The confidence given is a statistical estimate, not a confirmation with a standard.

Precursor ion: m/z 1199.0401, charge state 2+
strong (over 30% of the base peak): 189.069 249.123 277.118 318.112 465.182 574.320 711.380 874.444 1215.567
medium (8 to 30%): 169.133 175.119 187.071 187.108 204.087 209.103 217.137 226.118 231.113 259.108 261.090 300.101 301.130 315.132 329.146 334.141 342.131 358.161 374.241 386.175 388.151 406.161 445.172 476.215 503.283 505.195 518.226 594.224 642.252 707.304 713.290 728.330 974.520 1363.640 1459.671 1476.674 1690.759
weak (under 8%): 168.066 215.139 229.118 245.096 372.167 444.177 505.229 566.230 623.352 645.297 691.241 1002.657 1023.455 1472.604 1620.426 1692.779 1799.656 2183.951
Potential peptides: {"GMEFEIDVNFPEDYHAENLK": "99%"}
Modifications: none | Share of listed intensity explained: 74% | Taxon: Vibrio anguillarum | Precursor neutral mass: 2396.066 Da | Order not shown by the fragments: G1-M2, D7-V8, N9-F10, P11-D13, N18-K20
Assigned peaks: 374.241 (y3+); 503.283 (y4+); 574.320 (y5+); 711.380 (y6+); 874.444 (y7+); 1215.567 (y10+); 1476.674 (y12+); 1690.759 (y14+); 189.069 (b2+); 318.112 (b3+); 465.182 (b4+); 594.224 (b5+); 707.304 (b6+); 300.101 (b3-H2O+); 566.230 (a5+); 209.103 (HA internal); 229.118 (ID internal); 249.123 (EF-CO internal); 259.108 (EF-H2O internal); 261.090 (ME internal); 277.118 (EF internal); 301.130 (YH internal); 315.132 (AEN internal); 329.146 (DVN internal); 342.131 (PED internal); 358.161 (EID internal); 372.167 (YHA internal); 388.151 (EFE-H2O internal); 406.161 (EFE internal); 476.215 (DVNF internal); 505.195 (PEDY internal); 505.229 (FEID internal); 642.252 (PEDYH internal); 713.290 (PEDYHA internal)

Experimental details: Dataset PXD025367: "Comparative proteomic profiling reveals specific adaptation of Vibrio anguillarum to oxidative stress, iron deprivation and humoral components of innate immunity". Origin (species): Vibrio anguillarum. The proteins had been digested by trypsin. The spectra come from Q Exactive, and fragmentation was by HCD.